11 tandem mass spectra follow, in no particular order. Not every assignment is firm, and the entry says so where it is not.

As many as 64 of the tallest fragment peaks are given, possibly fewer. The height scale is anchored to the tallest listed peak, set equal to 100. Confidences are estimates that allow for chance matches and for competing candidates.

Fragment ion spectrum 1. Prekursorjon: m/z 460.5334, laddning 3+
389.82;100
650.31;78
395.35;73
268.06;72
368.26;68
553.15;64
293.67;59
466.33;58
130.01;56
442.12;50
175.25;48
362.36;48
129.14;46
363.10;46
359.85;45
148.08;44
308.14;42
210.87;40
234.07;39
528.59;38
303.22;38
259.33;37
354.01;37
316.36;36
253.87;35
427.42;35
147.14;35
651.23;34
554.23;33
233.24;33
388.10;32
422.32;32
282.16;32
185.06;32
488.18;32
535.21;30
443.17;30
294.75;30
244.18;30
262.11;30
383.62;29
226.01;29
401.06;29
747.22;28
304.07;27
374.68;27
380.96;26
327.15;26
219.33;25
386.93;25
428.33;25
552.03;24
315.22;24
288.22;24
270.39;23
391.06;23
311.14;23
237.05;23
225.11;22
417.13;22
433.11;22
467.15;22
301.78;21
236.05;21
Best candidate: KRT[Phospho]PS[Phospho]PSYQR
Match confidence: very strong
Runners-up: none
Calculated monoisotopic mass: 1378.5796 Da
Explained intensity: 16%
Source protein: Zinc finger CCCH domain-containing protein 13 (Zc3h13, E9Q784)
Precursor neutral mass: 1378.578 Da
Peak identities: 175.25 = y1, 303.22 = y2, 368.26 = b3-H3PO4, 466.33 = y3 or b3, 553.15 = y4, 650.31 = y5, 651.23 = y5 isotope

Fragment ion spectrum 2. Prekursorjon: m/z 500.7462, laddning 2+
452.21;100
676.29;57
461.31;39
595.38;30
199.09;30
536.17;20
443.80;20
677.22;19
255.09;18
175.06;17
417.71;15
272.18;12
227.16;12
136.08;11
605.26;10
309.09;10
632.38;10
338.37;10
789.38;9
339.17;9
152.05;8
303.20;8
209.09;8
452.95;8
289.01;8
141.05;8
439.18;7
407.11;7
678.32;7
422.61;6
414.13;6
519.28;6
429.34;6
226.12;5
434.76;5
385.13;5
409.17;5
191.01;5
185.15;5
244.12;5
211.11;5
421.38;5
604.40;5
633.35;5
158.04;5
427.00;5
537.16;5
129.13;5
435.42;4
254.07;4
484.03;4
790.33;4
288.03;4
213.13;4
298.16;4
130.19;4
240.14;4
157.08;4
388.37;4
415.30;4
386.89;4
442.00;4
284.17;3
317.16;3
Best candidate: LLAS[Phospho]PTYR
Match confidence: very strong
Runners-up: none
Calculated monoisotopic mass: 999.4790 Da
Explained intensity: 50%
Source protein: Ribosome biogenesis protein SLX9 homolog (Slx9, P58468)
Precursor neutral mass: 999.478 Da
Peak identities: 136.08 = Imm-Y, 157.08 = y1-H2O, 158.04 = y1-NH3, 175.06 = y1, 199.09 = a2, 209.09 = b2-H2O, 227.16 = b2, 298.16 = b3, 303.20 = y5-H3PO4(2+), 338.37 = y2, 439.18 = y3, 452.21 = precursor-H3PO4(2+), 519.28 = y4-NH3, 536.17 = y4, 537.16 = y4 isotope, 605.26 = y5-H3PO4, 676.29 = y6-H3PO4, 677.22 = y6-H3PO4 isotope, 789.38 = y7-H3PO4, 790.33 = y7-H3PO4 isotope

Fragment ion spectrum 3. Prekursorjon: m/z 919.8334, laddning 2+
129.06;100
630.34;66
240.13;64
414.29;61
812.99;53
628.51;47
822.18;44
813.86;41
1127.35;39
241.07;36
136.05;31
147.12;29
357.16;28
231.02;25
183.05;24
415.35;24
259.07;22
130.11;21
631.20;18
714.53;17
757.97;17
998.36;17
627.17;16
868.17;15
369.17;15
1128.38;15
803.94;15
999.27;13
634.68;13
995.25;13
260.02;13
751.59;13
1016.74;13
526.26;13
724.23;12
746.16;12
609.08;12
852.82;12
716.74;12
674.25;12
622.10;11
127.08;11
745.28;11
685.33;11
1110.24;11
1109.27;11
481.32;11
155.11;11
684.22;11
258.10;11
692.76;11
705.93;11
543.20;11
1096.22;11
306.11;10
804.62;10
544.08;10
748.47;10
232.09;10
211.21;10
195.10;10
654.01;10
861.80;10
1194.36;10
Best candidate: EEEKES[Phospho]DS[Phospho]DSEGPIK
Match confidence: very strong
Runners-up: none
Calculated monoisotopic mass: 1837.6544 Da
Explained intensity: 34%
Source protein: Phosphatase and actin regulator 4 (Phactr4, Q501J7)
Precursor neutral mass: 1837.652 Da
Peak identities: 129.06 = y1-H2O, 147.12 = y1, 231.02 = a2, 259.07 = b2, 357.16 = y3, 414.29 = y4, 415.35 = y4 isotope, 526.26 = y5-NH3, 543.20 = y5, 627.17 = b5-H2O, 630.34 = y6, 631.20 = y6 isotope, 692.76 = b12-H3PO4(2+), 745.28 = y7, 1194.36 = y10

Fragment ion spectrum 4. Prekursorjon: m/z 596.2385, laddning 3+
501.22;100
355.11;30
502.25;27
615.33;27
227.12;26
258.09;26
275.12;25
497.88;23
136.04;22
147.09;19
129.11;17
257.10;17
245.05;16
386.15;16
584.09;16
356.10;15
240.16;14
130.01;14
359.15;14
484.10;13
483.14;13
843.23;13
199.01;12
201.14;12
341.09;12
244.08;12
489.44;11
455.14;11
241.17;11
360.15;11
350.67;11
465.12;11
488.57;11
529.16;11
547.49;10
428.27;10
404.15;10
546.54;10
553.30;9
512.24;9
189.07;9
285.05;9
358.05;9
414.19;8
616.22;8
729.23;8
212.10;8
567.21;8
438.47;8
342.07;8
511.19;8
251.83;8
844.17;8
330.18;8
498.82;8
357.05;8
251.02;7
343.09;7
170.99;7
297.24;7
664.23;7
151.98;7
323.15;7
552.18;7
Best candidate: TSST[Phospho]NEDEDLNPEQK
Match confidence: moderate
Runners-up: TSS[Phospho]TNEDEDLNPEQK (very weak); TS[Phospho]STNEDEDLNPEQK (very weak)
The peaks do not settle the modification site.
Source protein: Transcription factor 12 (Tcf12, Q61286)
Precursor neutral mass: 1785.694 Da
Peak identities, assuming the first: 147.09 = y1, 170.99 = b2-H2O, 189.07 = b2, 251.02 = y4(2+), 257.10 = y2-H2O, 258.09 = b3-H2O or y2-NH3, 275.12 = y2, 359.15 = b4-H3PO4 or b7-H3PO4(2+), 386.15 = y3-H2O, 404.15 = y3, 501.22 = y4, 502.25 = y4 isotope, 615.33 = y5, 616.22 = y5 isotope

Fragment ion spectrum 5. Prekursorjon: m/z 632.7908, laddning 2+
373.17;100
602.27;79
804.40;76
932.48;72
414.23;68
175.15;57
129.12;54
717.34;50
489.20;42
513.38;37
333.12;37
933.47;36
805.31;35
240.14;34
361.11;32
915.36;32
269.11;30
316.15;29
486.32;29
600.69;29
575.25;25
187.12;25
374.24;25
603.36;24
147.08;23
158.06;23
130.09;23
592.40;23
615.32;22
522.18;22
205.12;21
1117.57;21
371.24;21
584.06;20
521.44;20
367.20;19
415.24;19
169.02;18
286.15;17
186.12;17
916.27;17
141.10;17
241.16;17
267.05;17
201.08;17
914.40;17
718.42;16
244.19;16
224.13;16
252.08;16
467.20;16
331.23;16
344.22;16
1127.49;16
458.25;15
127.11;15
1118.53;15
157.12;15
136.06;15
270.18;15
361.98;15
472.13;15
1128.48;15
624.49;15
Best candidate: M[Oxidation]GQQSDIQWR
Match confidence: strong
Runners-up: none
Calculated monoisotopic mass: 1263.5666 Da
Explained intensity: 41%
Precursor neutral mass: 1263.567 Da
Peak identities: 157.12 = y1-H2O, 158.06 = y1-NH3, 175.15 = y1, 187.12 = b2-H2O, 205.12 = b2, 316.15 = b3-NH3, 333.12 = b3, 361.11 = y2, 489.20 = y3, 602.27 = y4, 603.36 = y4 isotope, 717.34 = y5, 718.42 = y5 isotope, 804.40 = y6, 805.31 = y6 isotope, 914.40 = y7-H2O, 932.48 = y7, 933.47 = y7 isotope, 1117.57 = y9, 1118.53 = y9 isotope

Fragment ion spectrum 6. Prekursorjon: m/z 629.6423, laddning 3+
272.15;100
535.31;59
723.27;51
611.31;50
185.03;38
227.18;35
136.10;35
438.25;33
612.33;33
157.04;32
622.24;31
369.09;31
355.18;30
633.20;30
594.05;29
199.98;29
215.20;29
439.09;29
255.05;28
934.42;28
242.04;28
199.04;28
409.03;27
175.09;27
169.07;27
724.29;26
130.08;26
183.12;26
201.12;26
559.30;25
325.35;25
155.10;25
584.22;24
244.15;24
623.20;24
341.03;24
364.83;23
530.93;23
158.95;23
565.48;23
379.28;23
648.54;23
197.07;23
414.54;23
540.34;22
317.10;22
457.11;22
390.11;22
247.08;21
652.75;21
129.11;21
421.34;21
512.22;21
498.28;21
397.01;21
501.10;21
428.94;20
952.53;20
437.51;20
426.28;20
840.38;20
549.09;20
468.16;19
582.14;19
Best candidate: QALTYFLDITSPPS[Phospho]PR isolated at M+1
Match confidence: very strong
Runners-up: none
Calculated monoisotopic mass: 1884.9023 Da
Explained intensity: 31%
Source protein: Nitric oxide synthase 3 (Nos3, P70313)
Precursor neutral mass: 1885.905 Da (M+1 peak)
Peak identities: 136.10 = Imm-Y, 157.04 = y1-H2O, 175.09 = y1, 199.98 = b2, 272.15 = y2, 317.10 = y5(2+), 438.25 = y4-H3PO4, 439.09 = y3, 535.31 = y5-H3PO4, 584.22 = b10(2+), 622.24 = y6-H3PO4, 633.20 = y5, 723.27 = y7-H3PO4, 934.42 = y8, 952.53 = b8

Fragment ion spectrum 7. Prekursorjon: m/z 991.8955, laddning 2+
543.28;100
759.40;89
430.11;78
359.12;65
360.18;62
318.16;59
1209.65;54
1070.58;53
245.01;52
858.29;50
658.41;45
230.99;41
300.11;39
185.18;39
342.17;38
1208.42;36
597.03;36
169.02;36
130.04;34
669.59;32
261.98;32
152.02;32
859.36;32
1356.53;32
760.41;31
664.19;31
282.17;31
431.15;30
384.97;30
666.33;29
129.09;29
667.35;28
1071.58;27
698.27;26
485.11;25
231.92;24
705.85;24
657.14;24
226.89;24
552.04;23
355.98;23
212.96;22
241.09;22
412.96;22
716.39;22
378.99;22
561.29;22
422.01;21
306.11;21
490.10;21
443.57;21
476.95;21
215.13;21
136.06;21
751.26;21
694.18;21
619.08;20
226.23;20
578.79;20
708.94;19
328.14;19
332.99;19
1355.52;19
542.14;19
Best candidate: unidentified
Precursor neutral mass: 1981.776 Da

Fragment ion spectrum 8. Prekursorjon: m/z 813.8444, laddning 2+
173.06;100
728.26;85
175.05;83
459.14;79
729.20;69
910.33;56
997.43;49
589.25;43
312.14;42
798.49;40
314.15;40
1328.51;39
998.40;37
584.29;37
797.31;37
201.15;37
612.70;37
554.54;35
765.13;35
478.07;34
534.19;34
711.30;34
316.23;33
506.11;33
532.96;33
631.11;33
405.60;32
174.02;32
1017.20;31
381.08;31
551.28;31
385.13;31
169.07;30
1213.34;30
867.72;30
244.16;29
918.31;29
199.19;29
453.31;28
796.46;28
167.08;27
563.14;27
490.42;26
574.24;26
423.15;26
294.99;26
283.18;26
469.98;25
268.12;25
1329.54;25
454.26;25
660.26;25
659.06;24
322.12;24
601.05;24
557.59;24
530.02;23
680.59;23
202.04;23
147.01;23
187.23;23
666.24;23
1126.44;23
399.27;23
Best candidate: SLDSESIS[Phospho]PGDFHR
Match confidence: very strong
Runners-up: none
Calculated monoisotopic mass: 1625.6723 Da
Explained intensity: 44%
Source protein: Rho GTPase-activating protein 29 (Arhgap29, Q8CGF1)
Precursor neutral mass: 1625.674 Da
Peak identities: 173.06 = a2, 175.05 = y1, 201.15 = b2, 294.99 = y2-NH3, 312.14 = y2, 316.23 = b3, 385.13 = b4-H2O, 399.27 = y7-H3PO4(2+), 459.14 = y3, 574.24 = y4, 601.05 = b6-H2O, 612.70 = y10(2+), 631.11 = y5, 728.26 = y6, 765.13 = precursor-H3PO4(2+), 797.31 = y7-H3PO4, 910.33 = y8-H3PO4, 997.43 = y9-H3PO4, 998.40 = y9-H3PO4 isotope, 1126.44 = y10-H3PO4, 1213.34 = y11-H3PO4, 1328.51 = y12-H3PO4, 1329.54 = y12-H3PO4 isotope

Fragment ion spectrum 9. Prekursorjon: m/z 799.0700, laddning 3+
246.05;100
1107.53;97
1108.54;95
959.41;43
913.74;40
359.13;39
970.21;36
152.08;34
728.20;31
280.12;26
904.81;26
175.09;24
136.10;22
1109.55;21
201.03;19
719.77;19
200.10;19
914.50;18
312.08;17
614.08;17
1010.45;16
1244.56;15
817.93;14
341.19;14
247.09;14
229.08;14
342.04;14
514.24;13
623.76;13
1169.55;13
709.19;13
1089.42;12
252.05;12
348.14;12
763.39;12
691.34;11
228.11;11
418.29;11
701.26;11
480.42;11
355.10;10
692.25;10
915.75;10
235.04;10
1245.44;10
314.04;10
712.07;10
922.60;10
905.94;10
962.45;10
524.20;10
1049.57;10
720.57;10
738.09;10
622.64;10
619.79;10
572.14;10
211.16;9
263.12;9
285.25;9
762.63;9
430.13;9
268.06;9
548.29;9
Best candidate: MNILSSQS[Phospho]PLHPSTLNAVIHR
Match confidence: strong
Runners-up: none
Calculated monoisotopic mass: 2394.1879 Da
Explained intensity: 40%
Source protein: Growth factor receptor-bound protein 10 (Grb10, Q60760)
Precursor neutral mass: 2394.188 Da
Peak identities: 175.09 = y1, 246.05 = b2, 312.08 = y2, 355.10 = y6(2+), 359.13 = b3, 524.20 = y4, 622.64 = y11(2+), 691.34 = y6-H2O, 709.19 = y6, 728.20 = y13(2+) or b13-H2O(2+), 913.74 = y17-H3PO4(2+), 962.45 = y17(2+), 970.21 = y18-H3PO4(2+), 1010.45 = y9, 1107.53 = y10, 1244.56 = y11, 1245.44 = y11 isotope

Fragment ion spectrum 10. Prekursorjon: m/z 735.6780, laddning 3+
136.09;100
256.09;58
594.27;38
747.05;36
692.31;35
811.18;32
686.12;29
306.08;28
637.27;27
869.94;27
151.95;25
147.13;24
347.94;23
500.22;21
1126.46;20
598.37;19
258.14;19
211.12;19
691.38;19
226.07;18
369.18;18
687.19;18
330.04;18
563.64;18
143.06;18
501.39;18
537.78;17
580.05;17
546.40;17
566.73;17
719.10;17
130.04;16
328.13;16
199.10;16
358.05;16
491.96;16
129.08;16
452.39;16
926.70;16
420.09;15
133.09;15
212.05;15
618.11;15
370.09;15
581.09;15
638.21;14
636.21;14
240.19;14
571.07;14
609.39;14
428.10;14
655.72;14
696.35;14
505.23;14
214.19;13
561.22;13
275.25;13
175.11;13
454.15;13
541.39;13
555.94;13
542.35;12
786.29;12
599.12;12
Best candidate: AALLTQQADS[Phospho]PEDREPQQK
Match confidence: very strong
Runners-up: none
Calculated monoisotopic mass: 2204.0111 Da
Explained intensity: 24%
Source protein: Zinc phosphodiesterase ELAC protein 2 (Elac2, Q80Y81)
Precursor neutral mass: 2204.012 Da
Peak identities: 129.08 = y1-H2O, 130.04 = y1-NH3, 143.06 = b2, 147.13 = y1, 256.09 = b3, 275.25 = y2, 369.18 = b4, 500.22 = y4, 563.64 = y9(2+), 598.37 = b6 or y10-H3PO4(2+), 655.72 = y11-H3PO4(2+) or y17-H3PO4(3+), 691.38 = y12-H3PO4(2+), 869.94 = y15-H3PO4(2+), 1126.46 = y9

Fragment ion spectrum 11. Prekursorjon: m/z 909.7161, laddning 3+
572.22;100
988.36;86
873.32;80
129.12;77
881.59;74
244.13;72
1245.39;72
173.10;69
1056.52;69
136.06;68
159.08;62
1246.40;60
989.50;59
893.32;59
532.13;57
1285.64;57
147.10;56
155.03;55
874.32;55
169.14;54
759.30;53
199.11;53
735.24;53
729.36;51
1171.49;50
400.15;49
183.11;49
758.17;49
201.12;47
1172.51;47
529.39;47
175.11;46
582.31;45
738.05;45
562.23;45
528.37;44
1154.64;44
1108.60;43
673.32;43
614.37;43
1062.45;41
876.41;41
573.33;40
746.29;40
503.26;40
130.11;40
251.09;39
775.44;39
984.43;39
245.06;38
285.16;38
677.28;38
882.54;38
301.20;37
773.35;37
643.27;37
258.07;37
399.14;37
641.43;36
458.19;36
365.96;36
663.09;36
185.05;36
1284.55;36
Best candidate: unknown
Precursor neutral mass: 2726.126 Da

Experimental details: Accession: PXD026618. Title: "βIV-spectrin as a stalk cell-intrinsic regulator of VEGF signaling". The material is from Mus musculus. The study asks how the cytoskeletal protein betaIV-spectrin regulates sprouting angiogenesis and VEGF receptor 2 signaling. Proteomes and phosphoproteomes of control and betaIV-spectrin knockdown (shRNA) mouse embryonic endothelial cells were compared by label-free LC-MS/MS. Data were collected on Orbitrap Fusion Lumos. Fragment tolerance: 0.5 m/z.